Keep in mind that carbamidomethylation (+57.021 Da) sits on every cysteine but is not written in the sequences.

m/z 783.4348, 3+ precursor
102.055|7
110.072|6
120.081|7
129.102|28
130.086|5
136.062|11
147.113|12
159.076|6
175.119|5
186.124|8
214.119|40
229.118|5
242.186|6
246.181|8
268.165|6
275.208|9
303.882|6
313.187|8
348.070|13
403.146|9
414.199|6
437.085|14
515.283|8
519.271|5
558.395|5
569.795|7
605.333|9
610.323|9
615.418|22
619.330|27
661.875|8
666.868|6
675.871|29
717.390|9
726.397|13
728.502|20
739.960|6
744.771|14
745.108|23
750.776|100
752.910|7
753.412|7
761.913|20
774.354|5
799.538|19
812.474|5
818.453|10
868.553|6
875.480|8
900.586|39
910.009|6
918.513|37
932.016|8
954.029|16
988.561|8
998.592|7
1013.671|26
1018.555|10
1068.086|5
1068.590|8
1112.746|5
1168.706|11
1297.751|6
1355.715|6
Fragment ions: 147.113 is y1, 246.181 is y2, 515.283 is y5, 998.592 is y10, 1168.706 is y12, 1297.751 is y13, 812.474 is y16^2, 918.513 is y18^2, 954.029 is y19^2, 1018.555 is y20^2, 1068.086 is y21^2, 214.119 is b2, 313.187 is b3, 610.323 is b6, 129.102 is y1-H2O, 130.086 is y1-NH3, 910.009 is y18-NH3^2, 186.124 is a2, 414.199 is internal-NVEA, 102.055 is immonium E, 1068.590 is y21^2 isotope
First choice: VNVEAPDVNLEGLGGKLKGPDVK (firm)
PTMs: none
Chemical formula: C103H174N28O34
Calculated mass: 2347.2747 Da
Backbone bonds with an ion: 12 of 22
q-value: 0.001
Neutral mass: 2347.283 Da
Order not fixed by the main ion series: V1-N2, V8-L10, G12-L13, G14-K18, G19-D21

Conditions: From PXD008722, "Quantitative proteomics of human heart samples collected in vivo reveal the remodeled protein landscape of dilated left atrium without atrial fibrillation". This sample is of Homo sapiens origin. Recorded for this sample: material: right atrium biopsy; clinical group: mitral valve regurgitation; fraction: 8. The sample was digested using trypsin. The mass spectrometer used was Q Exactive, with HCD as the fragmentation method.